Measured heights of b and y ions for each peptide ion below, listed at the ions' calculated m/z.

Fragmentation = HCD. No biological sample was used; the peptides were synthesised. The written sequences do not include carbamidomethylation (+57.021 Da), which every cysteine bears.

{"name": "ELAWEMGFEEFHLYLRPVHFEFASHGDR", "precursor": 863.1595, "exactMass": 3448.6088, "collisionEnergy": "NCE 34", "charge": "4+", "peaks": [[175.119,0.94,"y1"],[243.134,0.94,"b2"],[314.171,0.47,"b3"],[347.167,0.11,"y3"],[500.250,0.10,"b4"],[571.258,0.17,"y5"],[629.293,0.12,"b5"],[642.295,0.10,"y6"],[694.354,0.19,"y17^3"],[699.831,0.10,"y12^2"],[743.376,0.11,"y18^3"],[777.882,0.24,"y13^2"],[786.391,0.14,"y19^3"],[789.364,0.26,"y7"],[829.405,0.15,"y20^3"],[834.424,0.30,"y14^2"],[878.428,0.13,"y21^3"],[897.435,0.67,"y22^3"],[915.955,0.72,"y15^2"],[941.115,0.59,"y23^3"],[972.497,1.00,"y16^2"],[984.129,0.49,"y24^3"],[1065.475,0.20,"y9"],[1114.561,0.41,"y18^2"],[1179.082,0.27,"y19^2"],[1243.604,0.30,"y20^2"],[1345.649,0.43,"y22^2"],[1411.169,0.20,"y23^2"]]}

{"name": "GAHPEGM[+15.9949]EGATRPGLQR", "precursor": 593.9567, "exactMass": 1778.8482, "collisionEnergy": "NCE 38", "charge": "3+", "peaks": [[129.066,0.04,"b2"],[175.119,0.59,"y1"],[266.125,1.00,"b3"],[285.672,0.03,"y5^2"],[303.178,0.02,"y2"],[363.722,0.03,"y6^2"],[413.163,0.02,"b8^2"],[473.283,0.03,"y4"],[478.275,0.27,"y9^2"],[542.797,0.06,"y10^2"],[549.242,0.02,"b6"],[570.336,0.32,"y5"],[644.825,0.15,"y12^2"],[709.346,0.12,"y13^2"],[757.873,0.72,"y14^2"],[955.543,0.02,"y9"]]}

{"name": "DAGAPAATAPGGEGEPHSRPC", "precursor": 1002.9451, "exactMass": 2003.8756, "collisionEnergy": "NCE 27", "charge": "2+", "peaks": [[187.071,0.02,"b2"],[244.093,0.17,"b3"],[276.101,0.06,"y2"],[315.130,0.12,"b4"],[432.202,0.03,"y3"],[483.220,0.06,"b6"],[519.234,0.06,"y4"],[554.257,0.11,"b7"],[640.278,0.08,"y12^2"],[655.305,0.10,"b8"],[656.293,0.03,"y5"],[675.796,0.04,"y13^2"],[726.342,0.19,"b9"],[753.346,0.28,"y6"],[761.839,0.07,"y15^2"],[823.394,0.01,"b10"],[845.884,0.98,"y17^2"],[865.398,0.07,"b19^2"],[880.416,0.01,"b11"],[881.402,0.05,"y18^2"],[882.389,0.02,"y7"],[909.913,0.10,"y19^2"],[939.410,0.09,"y8"],[945.432,0.10,"y20^2"],[1066.480,0.01,"b13"],[1068.453,0.02,"y9"],[1125.474,0.03,"y10"],[1182.496,0.06,"y11"],[1252.544,0.04,"b15"],[1279.548,1.00,"y12"],[1350.586,0.25,"y13"],[1451.633,0.20,"y14"],[1486.656,0.02,"b17"],[1522.670,0.08,"y15"],[1593.707,0.04,"y16"],[1690.760,0.13,"y17"],[1729.789,0.02,"b19"]]}

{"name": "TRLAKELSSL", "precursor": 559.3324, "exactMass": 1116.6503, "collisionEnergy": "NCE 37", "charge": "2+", "peaks": [[132.102,0.40,"y1"],[219.134,0.70,"y2"],[258.156,0.19,"b2"],[285.690,0.03,"b5^2"],[306.166,0.12,"y3"],[350.211,0.43,"b6^2"],[406.753,0.36,"b7^2"],[419.250,0.05,"y4"],[442.277,0.73,"b4"],[450.269,0.20,"b8^2"],[493.785,0.14,"b9^2"],[570.372,0.66,"b5"],[676.388,0.02,"y6"],[699.415,1.00,"b6"],[812.499,0.30,"b7"],[860.509,0.03,"y8"],[899.531,0.11,"b8"],[986.563,0.05,"b9"]]}

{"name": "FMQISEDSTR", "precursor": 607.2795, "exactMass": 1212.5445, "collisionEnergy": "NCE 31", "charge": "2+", "peaks": [[175.119,0.12,"y1"],[276.167,0.02,"y2"],[279.116,0.15,"b2"],[347.654,0.04,"y6^2"],[363.199,0.19,"y3"],[407.175,0.27,"b3"],[478.226,0.20,"y4"],[694.300,1.00,"y6"],[807.384,0.74,"y7"],[935.443,0.81,"y8"],[1066.483,0.08,"y9"]]}

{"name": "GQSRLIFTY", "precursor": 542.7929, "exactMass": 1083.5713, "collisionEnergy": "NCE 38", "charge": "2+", "peaks": [[182.081,1.00,"y1"],[186.087,0.11,"b2"],[273.119,0.02,"b3"],[283.129,0.54,"y2"],[429.220,0.36,"b4"],[542.305,0.35,"b5"],[655.389,0.64,"b6"],[802.457,0.58,"b7"],[812.466,0.02,"y6"],[899.499,0.17,"y7"],[903.505,0.14,"b8"]]}

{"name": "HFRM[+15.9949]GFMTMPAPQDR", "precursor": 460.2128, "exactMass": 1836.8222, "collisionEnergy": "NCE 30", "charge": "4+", "peaks": [[175.119,0.29,"y1"],[258.132,0.26,"y4^2"],[290.146,0.04,"y2"],[342.177,0.04,"y6^2"],[396.684,0.16,"b6^2"],[418.204,0.13,"y3"],[462.204,0.15,"b7^2"],[512.728,0.64,"b8^2"],[515.257,1.00,"y4"],[578.248,0.33,"b9^2"],[586.294,0.09,"y5"],[683.347,0.23,"y6"],[792.361,0.03,"b6"]]}

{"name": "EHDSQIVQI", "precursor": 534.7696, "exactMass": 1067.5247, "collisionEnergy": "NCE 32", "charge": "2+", "peaks": [[132.102,0.17,"y1"],[260.160,0.22,"y2"],[267.109,0.11,"b2"],[299.117,0.05,"b5^2"],[355.659,0.03,"b6^2"],[359.229,0.03,"y3"],[382.136,0.09,"b3"],[405.193,0.01,"b7^2"],[469.168,0.07,"b4"],[597.226,0.77,"b5"],[710.310,1.00,"b6"],[809.379,0.35,"b7"],[937.437,0.06,"b8"]]}

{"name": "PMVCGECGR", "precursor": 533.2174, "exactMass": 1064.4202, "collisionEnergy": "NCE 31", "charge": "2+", "peaks": [[175.119,0.05,"y1"],[229.101,0.62,"b2"],[232.140,0.01,"y2"],[328.169,0.15,"b3"],[369.637,0.04,"y6^2"],[392.171,0.07,"y3"],[419.171,0.06,"y7^2"],[484.691,0.01,"y8^2"],[488.200,0.02,"b4"],[521.214,0.04,"y4"],[578.235,0.23,"y5"],[674.264,0.01,"b6"],[738.266,0.73,"y6"],[837.334,1.00,"y7"],[968.375,0.45,"y8"]]}

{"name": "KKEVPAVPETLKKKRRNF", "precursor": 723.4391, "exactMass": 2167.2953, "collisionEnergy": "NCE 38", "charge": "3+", "peaks": [[129.102,0.28,"b2^2"],[257.197,0.07,"b2"],[386.240,0.04,"b3"],[436.230,0.02,"y3"],[485.308,0.07,"b4"],[595.878,0.06,"y9^2"],[708.925,0.15,"y11^2"],[758.460,0.03,"y12^2"],[793.978,0.05,"y13^2"],[842.504,1.00,"y14^2"],[892.039,0.22,"y15^2"],[956.560,0.27,"y16^2"],[1020.607,0.10,"y17^2"],[1416.843,0.07,"y11"]]}